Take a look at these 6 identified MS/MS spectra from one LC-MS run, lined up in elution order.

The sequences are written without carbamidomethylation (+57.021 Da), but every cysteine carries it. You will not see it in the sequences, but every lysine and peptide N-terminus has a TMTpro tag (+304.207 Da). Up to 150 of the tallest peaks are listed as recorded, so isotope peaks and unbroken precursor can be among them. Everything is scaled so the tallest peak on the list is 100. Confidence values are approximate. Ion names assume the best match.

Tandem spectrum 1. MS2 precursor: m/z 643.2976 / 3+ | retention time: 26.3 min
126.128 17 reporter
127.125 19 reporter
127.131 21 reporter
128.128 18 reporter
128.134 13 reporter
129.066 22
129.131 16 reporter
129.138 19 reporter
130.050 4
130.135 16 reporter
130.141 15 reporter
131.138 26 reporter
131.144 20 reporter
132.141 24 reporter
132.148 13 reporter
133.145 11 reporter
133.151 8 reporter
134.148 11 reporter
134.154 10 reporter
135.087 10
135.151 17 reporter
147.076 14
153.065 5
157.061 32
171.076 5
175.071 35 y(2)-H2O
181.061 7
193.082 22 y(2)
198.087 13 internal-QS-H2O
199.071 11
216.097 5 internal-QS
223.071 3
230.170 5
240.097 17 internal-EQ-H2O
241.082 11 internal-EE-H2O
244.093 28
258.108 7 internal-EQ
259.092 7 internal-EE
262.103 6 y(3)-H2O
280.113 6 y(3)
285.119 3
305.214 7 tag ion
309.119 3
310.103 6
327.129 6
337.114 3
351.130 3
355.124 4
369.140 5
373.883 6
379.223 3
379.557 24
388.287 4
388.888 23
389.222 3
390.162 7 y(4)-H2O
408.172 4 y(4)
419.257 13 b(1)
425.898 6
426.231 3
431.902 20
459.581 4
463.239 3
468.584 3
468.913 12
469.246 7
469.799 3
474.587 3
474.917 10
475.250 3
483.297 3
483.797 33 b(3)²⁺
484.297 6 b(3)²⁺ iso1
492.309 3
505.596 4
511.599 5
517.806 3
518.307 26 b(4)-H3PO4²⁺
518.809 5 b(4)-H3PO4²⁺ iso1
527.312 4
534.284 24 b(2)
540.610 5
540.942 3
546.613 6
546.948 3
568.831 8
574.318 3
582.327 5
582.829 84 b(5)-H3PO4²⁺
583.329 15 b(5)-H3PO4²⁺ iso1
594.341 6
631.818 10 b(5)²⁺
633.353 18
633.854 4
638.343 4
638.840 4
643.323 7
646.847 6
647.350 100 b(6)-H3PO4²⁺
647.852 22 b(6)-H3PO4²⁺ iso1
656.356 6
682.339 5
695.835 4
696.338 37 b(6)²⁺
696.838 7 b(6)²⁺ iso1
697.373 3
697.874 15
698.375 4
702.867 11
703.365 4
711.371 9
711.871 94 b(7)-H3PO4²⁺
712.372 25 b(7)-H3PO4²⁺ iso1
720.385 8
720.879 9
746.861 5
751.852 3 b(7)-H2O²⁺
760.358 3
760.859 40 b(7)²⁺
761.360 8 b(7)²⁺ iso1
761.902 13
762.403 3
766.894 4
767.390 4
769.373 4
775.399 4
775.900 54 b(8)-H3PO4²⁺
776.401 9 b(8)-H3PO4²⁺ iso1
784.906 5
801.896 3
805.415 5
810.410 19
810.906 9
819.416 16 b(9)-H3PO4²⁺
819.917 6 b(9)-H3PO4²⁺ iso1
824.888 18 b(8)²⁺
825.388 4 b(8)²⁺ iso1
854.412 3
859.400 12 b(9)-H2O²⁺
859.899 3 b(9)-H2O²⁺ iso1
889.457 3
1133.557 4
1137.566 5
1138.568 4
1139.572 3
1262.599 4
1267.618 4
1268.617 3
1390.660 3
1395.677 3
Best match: NDKS(+79.97)EEEQSSS
How sure: 99%
Calculated mass: 1926.8705 Da; Precursor mass error: +0.2 ppm; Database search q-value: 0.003; Precursor neutral mass: 1926.871 Da; Cleavage: one end was not made by the enzyme

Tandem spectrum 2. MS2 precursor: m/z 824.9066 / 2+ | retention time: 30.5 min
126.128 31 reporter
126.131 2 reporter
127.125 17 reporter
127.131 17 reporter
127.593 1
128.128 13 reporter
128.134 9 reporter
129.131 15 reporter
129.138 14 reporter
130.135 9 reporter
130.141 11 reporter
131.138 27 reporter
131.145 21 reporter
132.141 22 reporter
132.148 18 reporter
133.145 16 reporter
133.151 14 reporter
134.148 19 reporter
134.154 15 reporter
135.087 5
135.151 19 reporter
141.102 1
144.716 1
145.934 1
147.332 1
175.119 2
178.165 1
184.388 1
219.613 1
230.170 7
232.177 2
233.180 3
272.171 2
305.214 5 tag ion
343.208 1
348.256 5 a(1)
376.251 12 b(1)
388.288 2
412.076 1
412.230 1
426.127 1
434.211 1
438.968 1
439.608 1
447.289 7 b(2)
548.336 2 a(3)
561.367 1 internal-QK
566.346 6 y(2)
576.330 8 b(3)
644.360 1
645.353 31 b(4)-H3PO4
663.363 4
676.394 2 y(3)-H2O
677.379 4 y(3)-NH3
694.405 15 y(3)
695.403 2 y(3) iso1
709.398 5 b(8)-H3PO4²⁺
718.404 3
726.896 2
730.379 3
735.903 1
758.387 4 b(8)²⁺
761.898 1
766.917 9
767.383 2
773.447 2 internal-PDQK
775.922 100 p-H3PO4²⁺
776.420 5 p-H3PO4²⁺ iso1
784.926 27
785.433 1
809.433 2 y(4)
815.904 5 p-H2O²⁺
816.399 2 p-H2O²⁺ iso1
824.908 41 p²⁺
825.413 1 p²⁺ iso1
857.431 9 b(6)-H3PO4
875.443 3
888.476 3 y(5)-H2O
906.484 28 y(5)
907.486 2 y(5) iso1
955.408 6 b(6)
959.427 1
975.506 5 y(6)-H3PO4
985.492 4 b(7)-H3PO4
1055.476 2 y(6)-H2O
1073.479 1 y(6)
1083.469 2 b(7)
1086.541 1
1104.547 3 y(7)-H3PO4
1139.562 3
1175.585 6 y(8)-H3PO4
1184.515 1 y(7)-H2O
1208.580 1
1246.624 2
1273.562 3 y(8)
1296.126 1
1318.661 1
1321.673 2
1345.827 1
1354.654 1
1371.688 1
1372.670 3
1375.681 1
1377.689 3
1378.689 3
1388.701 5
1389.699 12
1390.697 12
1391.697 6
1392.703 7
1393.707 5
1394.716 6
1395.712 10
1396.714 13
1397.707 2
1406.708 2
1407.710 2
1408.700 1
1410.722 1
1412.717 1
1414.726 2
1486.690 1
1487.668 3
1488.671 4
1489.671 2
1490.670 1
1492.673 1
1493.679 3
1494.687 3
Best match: AAES(+79.97)PDQKD
How sure: 99%
Calculated mass: 1647.8002 Da; Precursor mass error: -1.0 ppm; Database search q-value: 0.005; Precursor neutral mass: 1647.799 Da; Cleavage: one end was not made by the enzyme

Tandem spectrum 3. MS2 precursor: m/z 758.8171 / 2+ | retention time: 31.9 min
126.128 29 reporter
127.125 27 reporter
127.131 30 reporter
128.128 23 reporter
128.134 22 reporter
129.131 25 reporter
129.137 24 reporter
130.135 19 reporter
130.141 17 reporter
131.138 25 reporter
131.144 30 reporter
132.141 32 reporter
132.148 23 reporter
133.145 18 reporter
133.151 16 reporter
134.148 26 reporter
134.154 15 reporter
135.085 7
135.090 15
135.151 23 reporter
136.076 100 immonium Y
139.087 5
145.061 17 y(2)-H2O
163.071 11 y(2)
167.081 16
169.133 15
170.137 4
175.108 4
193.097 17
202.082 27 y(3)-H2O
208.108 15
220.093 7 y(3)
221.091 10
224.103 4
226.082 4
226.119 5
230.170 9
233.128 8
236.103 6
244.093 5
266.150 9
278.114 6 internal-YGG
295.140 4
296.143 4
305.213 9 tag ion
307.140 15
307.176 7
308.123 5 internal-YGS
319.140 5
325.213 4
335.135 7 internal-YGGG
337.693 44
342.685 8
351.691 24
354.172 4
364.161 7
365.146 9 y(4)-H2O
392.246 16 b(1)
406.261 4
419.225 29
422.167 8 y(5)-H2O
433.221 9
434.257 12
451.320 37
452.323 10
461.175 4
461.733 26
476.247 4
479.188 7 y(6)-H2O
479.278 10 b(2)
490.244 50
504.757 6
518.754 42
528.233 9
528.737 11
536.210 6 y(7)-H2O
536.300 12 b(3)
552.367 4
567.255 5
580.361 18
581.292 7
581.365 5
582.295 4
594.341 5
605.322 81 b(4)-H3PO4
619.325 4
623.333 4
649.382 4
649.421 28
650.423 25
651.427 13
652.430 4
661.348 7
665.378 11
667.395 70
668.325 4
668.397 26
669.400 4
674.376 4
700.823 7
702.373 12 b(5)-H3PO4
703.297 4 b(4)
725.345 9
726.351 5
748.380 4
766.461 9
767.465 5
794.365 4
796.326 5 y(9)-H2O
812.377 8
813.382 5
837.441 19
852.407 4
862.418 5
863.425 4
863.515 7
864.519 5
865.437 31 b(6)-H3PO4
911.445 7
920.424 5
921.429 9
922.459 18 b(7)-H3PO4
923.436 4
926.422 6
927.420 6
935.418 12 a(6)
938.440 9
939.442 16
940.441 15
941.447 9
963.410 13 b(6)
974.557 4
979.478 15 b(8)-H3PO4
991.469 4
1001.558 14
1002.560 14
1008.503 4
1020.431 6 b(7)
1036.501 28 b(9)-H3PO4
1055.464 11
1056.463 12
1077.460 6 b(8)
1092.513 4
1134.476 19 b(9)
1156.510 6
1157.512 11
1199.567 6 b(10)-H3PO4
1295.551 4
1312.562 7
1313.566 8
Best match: SSGS(+79.97)PYGGGYGSG
How sure: 99%
Calculated mass: 1515.6204 Da; Precursor mass error: -0.5 ppm; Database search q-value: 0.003; Precursor neutral mass: 1515.620 Da; Cleavage: one end was not made by the enzyme

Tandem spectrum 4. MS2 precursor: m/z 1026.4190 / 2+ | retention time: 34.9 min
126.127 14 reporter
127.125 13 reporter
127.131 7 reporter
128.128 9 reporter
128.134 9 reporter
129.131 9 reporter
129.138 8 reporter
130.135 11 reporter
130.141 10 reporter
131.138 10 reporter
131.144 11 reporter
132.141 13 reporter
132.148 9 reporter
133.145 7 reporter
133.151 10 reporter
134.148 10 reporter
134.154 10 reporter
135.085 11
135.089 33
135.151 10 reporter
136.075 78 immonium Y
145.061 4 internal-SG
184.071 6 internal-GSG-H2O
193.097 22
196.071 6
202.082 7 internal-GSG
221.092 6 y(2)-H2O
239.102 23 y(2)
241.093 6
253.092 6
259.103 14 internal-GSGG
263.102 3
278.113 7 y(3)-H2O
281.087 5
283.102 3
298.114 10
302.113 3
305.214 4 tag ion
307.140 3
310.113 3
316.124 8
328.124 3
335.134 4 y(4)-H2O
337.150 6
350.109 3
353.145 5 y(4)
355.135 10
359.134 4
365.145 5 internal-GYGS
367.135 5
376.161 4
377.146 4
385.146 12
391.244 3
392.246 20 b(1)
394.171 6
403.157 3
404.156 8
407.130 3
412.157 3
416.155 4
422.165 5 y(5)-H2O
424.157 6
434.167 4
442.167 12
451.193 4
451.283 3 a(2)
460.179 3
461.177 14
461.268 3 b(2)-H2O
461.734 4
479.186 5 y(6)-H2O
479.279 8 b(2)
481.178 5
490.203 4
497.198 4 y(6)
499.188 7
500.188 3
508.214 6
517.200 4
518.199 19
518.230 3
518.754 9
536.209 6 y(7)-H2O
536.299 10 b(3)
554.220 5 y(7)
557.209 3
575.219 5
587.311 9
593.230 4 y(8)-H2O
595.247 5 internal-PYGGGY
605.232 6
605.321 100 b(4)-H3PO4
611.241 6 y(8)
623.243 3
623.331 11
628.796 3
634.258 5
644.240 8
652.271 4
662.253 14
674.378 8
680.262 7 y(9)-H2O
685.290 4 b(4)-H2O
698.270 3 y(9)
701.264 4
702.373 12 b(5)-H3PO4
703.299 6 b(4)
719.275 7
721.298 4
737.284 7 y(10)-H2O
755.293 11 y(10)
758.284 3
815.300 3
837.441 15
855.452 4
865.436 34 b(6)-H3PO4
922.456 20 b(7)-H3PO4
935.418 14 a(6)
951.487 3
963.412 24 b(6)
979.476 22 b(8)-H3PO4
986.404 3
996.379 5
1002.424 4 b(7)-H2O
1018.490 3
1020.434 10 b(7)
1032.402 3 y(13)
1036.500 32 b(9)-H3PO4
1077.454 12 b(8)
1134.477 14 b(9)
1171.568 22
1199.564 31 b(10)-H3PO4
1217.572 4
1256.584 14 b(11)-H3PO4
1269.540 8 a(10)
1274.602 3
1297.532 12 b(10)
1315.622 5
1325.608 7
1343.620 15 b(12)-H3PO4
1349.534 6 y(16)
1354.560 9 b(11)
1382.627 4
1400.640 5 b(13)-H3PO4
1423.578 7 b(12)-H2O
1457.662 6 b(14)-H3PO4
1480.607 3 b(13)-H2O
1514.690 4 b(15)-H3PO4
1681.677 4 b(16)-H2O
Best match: SSGS(+79.97)PYGGGYGSGGGSGGYG
How sure: 99%
Calculated mass: 2050.8230 Da; Precursor mass error: +0.2 ppm; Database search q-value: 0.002; Precursor neutral mass: 2050.823 Da; Cleavage: one end was not made by the enzyme

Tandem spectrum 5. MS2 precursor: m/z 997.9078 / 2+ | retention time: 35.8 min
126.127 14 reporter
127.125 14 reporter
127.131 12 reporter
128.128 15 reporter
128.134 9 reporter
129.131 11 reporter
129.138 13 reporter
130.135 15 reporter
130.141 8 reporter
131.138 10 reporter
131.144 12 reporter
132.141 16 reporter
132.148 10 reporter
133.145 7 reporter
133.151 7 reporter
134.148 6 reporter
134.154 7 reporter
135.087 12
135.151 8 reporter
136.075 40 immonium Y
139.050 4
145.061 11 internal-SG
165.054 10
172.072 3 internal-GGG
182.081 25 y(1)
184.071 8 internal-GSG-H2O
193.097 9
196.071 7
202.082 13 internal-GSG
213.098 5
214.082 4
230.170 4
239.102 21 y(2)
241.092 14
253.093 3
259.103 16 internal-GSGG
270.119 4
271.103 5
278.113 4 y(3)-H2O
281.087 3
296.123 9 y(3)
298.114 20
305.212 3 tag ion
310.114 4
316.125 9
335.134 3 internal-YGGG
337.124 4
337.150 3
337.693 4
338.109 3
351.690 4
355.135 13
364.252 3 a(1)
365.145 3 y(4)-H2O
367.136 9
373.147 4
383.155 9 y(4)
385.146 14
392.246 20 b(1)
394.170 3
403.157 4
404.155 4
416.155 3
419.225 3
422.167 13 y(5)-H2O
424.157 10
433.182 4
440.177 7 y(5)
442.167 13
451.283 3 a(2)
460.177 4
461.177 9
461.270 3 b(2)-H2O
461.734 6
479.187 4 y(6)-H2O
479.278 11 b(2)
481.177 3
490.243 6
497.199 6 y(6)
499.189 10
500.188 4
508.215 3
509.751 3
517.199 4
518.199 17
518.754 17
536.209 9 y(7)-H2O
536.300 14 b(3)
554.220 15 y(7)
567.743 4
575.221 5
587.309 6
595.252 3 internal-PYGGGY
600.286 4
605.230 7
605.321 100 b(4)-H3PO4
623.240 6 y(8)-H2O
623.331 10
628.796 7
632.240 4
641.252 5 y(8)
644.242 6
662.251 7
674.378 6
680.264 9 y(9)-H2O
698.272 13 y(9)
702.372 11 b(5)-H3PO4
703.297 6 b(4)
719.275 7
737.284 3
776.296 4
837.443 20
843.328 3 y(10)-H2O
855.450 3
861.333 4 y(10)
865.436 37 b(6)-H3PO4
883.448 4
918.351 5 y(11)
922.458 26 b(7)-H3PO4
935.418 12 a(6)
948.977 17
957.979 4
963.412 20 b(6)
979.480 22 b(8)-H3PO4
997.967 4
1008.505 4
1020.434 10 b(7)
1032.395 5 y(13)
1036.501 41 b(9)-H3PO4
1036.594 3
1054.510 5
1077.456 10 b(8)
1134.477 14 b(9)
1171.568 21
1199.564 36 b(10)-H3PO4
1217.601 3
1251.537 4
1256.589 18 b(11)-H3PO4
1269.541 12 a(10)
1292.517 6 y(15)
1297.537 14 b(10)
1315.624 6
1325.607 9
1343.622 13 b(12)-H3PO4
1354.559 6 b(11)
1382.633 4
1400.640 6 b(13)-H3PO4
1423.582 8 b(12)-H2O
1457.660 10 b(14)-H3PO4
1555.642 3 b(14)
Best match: SSGS(+79.97)PYGGGYGSGGGSGGY
How sure: 99%
Calculated mass: 1993.8016 Da; Precursor mass error: -0.3 ppm; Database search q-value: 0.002; Precursor neutral mass: 1993.801 Da; Cleavage: one end was not made by the enzyme

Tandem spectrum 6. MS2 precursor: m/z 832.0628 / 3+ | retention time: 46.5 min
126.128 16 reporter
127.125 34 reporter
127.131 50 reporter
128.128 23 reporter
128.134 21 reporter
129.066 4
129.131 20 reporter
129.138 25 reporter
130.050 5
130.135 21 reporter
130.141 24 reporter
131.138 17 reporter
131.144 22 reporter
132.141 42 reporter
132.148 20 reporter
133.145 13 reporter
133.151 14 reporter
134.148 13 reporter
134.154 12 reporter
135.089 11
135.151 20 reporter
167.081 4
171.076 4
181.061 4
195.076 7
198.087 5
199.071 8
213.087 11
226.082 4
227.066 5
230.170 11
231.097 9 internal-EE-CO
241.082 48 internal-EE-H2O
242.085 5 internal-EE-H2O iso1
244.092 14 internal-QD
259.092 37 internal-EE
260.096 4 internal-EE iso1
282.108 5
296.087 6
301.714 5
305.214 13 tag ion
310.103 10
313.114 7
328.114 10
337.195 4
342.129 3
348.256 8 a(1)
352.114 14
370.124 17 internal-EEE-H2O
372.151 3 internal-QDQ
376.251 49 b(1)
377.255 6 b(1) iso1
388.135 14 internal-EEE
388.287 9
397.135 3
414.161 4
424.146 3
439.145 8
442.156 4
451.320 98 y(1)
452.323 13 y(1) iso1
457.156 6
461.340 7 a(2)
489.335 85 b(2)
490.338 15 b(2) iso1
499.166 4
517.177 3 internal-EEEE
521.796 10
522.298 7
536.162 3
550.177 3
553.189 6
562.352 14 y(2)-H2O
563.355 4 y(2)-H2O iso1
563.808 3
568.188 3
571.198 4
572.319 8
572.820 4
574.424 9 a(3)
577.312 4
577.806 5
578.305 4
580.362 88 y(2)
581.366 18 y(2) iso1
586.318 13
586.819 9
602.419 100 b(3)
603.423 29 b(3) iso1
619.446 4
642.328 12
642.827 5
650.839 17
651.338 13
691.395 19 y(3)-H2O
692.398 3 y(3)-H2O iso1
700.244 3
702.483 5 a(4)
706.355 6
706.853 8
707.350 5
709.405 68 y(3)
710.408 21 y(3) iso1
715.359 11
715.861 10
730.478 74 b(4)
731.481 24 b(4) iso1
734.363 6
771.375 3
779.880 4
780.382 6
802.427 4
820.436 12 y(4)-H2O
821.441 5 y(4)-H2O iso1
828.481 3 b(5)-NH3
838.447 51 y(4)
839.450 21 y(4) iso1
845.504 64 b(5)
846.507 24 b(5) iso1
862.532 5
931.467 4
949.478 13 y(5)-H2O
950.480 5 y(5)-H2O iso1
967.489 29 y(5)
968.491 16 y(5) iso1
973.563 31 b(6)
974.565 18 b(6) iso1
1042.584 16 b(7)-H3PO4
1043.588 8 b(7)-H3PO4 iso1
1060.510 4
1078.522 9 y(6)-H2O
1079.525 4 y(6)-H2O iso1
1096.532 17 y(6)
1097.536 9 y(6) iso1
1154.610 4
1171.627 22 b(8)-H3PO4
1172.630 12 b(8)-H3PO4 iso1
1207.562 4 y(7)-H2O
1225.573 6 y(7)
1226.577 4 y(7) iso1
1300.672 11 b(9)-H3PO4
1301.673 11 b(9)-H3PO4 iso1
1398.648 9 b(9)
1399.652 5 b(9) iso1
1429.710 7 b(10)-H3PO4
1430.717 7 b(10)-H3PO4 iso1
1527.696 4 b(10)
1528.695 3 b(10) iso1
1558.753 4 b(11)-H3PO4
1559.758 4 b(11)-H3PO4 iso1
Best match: ALIQDQS(+79.97)EEEEEEEK
How sure: 99%
Calculated mass: 2493.1657 Da; Precursor mass error: +0.4 ppm; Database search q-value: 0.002; Precursor neutral mass: 2493.167 Da; Cleavage: one end was not made by the enzyme

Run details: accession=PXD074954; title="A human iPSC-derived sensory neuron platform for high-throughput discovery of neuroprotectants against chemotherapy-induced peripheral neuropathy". The origin of the sample is Homo sapiens. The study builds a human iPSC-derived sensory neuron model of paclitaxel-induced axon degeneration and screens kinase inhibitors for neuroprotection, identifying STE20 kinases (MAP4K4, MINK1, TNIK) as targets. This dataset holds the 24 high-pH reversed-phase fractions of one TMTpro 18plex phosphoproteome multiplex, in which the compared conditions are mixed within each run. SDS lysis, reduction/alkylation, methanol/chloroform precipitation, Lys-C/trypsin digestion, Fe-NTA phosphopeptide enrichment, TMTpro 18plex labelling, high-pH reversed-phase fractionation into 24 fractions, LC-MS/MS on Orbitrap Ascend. Sample details: run type: fraction series; extract: Fe-NTA phosphopeptide enrichment; fraction: 9. Protease used: trypsin. Spectra were acquired by HCD fragmentation; the instrument was Orbitrap Ascend.